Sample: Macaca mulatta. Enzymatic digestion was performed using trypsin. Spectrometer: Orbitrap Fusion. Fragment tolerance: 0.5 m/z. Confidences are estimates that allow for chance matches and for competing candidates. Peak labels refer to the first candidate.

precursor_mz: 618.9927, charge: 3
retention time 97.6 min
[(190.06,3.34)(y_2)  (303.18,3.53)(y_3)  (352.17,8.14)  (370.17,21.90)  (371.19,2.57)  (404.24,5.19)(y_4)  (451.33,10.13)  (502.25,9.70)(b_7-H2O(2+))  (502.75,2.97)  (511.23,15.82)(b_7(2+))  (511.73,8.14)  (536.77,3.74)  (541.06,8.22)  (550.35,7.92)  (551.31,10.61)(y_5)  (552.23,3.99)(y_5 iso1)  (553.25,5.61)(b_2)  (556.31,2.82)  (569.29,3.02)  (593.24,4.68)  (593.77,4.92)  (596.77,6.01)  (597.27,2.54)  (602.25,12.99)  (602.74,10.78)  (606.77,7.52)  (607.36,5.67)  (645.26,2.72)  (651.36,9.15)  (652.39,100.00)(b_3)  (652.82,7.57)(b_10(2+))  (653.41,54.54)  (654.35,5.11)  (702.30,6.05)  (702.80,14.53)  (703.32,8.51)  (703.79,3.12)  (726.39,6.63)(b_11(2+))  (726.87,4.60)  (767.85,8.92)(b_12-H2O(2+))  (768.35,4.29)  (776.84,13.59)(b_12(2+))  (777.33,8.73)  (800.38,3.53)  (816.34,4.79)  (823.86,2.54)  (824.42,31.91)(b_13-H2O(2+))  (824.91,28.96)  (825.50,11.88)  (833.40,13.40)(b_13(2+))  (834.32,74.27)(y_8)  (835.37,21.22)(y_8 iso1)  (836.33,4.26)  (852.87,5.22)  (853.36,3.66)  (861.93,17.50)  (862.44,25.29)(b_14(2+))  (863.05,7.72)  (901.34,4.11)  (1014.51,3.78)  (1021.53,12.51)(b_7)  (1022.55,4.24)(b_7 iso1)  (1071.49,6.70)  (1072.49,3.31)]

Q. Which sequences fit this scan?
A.
- [TMTpro]-TFVPGSQPGEFTLGN (0.99)

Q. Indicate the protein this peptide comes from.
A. Lipocalin 2 (LCN2, H9H4D4), residues 141 to 155 (not unique: other genes encoding it, 1).

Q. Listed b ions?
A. b2, b3, b7, b10, b11, b12, b13 and b14.

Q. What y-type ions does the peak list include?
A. y2, y3, y4, y5 and y8.

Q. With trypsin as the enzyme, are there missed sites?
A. Missed cleavages: none.